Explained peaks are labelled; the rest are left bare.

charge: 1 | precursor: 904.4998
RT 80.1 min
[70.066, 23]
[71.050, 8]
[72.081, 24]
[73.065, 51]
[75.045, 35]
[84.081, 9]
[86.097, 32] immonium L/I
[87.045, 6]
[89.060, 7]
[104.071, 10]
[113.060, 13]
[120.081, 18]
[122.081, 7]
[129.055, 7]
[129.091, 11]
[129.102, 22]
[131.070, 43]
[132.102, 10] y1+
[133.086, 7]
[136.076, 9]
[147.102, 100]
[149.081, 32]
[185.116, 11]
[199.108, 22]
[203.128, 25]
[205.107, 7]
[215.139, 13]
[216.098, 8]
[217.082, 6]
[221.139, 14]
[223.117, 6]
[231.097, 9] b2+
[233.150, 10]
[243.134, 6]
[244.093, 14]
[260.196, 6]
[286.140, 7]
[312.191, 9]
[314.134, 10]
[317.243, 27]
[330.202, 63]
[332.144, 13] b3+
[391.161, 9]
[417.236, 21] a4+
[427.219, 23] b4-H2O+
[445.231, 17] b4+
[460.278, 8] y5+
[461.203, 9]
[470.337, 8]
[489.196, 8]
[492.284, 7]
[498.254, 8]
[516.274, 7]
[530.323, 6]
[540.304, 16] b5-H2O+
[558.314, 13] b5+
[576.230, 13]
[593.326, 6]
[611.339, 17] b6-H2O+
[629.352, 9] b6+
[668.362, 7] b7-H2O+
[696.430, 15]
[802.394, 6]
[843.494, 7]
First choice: TETLLAGSL (0.99)
Modified residues: none | Monoisotopic mass: 903.4913 Da | Error: +1.3 ppm | Bonds covered: 6 of 8 | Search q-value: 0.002 | From protein: General transcription factor IIH subunit 3 (GTF2H3, Q13889) | Taxon: Homo sapiens | Neutral mass: 903.493 Da | Order taken from the database: T1-E2, G7-S8

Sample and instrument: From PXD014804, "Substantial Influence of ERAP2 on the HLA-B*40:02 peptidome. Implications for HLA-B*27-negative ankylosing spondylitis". Organism(s): Homo sapiens. HLA class I peptides immunopurified from 1x10^9 cells with W6/32 antibody, eluted with 1% TFA, 5 kDa filtered; Reprosil C18-Aqua capillary column, 180 min 7-40% acetonitrile gradient, Q Exactive Plus data-dependent MS/MS. Sample details: strain: HMy2.C1R transfected with HLA-B*40:02; material: B lymphoblastoid cells; extract: HLA class I-bound peptides (W6/32 immunoaffinity, acid elution). These are peptides measured without any protease digest. Which fragmentation method? HCD.